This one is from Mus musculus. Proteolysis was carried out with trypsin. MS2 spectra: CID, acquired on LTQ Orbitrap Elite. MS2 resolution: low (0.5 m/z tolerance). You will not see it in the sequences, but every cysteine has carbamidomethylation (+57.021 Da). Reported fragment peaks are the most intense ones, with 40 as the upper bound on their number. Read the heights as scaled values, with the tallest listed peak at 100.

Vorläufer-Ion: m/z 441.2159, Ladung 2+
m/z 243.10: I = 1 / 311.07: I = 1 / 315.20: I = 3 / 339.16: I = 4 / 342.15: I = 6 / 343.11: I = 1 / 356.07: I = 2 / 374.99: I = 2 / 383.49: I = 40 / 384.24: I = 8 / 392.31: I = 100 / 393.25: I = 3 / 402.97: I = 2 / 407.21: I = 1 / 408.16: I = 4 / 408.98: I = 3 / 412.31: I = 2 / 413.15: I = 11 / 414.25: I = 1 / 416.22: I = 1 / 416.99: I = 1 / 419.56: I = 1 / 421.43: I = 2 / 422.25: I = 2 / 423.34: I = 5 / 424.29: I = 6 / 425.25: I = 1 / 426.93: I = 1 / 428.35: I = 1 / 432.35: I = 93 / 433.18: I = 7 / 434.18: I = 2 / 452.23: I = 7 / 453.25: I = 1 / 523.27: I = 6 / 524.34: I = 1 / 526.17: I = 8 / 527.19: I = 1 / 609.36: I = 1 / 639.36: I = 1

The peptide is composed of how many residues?
Length: 7 residues.

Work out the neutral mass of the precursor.
Result 880.417 Da; calc: (m/z − 1.00728) × 2.

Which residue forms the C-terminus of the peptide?
That is arginine (R).

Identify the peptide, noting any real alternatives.
QNLLAS[Phospho]R
Est. probability: 0.95

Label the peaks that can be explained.
342.15 (y(2)), 413.15 (y(3)), 526.17 (y(4)), 315.20 (y(3)-H3PO4), 339.16 (b(3)-NH3), 452.23 (b(4)-NH3), 523.27 (b(5)-NH3), 392.31 (parent-H3PO4^2+), 432.35 (parent-H2O^2+), 414.25 (y(3) isotope), 453.25 (b(4)-NH3 isotope), 524.34 (b(5)-NH3 isotope), 527.19 (y(4) isotope)

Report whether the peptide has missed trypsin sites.
Missed cleavages: none.

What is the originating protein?
Voltage-dependent P/Q-type calcium channel subunit alpha-1A (Cacna1a, P97445), residues 787 to 793; it is shared, with other genes numbering 1.